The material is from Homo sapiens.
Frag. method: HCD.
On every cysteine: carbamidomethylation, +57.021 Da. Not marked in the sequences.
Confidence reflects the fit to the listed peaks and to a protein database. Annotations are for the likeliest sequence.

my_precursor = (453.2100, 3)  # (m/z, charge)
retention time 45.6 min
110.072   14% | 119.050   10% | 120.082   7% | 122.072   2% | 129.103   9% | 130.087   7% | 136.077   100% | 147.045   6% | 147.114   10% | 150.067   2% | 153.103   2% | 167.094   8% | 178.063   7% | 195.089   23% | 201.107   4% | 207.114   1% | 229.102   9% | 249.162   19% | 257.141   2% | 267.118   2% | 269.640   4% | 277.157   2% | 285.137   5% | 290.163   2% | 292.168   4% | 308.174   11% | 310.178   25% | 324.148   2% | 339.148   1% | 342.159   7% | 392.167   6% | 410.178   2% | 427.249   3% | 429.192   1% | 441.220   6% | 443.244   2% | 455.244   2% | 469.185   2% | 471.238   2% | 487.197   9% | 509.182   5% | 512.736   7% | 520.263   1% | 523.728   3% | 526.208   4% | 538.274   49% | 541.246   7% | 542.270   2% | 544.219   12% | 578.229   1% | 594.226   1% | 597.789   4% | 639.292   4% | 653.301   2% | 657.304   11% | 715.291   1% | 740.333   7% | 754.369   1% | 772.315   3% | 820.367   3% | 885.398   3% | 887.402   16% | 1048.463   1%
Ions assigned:
| m/z | ion |
|---|---|
| 147.114 | y1 |
| 310.178 | y2 |
| 441.220 | y3 |
| 538.274 | y4 |
| 269.640 | y4 2+ |
| 653.301 | y5 |
| 740.333 | y6 |
| 887.402 | y7 |
| 512.736 | y8 2+ |
| 342.159 | y8 3+ |
| 541.246 | y9 2+ |
| 597.789 | y10 2+ |
| 277.157 | b2 |
| 471.238 | b4 |
| 820.367 | b7 |
| 1048.463 | b9 |
| 129.103 | y1-H2O |
| 130.087 | y1-NH3 |
| 292.168 | y2-H2O |
| 520.263 | y4-H2O |
| 249.162 | a2 |
| 443.244 | a4 |
| 167.094 | GH-CO internal |
| 195.089 | GH internal |
| 201.107 | PM-CO internal |
| 229.102 | PM internal |
| 257.141 | HF-CO internal |
| 285.137 | HF internal |
| 308.174 | LGH internal |
| 392.167 | PMY internal |
| 429.192 | GHFS internal |
| 455.244 | LGHF internal |
| 487.197 | HFSD internal |
| 110.072 | imm H |
| 120.082 | imm F |
| 136.077 | imm Y |
Possible sequences: {"YLGHFSDPMYK": "90%"}
PTMs: none
Elemental formula: C64H88N14O17S
Monoisotopic mass: 1356.6173 Da
Intensity explained: 81%
Cleavages seen: 10 of 10
From protein: Thrombospondin-2 (THBS2, P35442)
Position in protein: 667-677
Protein's organism: Homo sapiens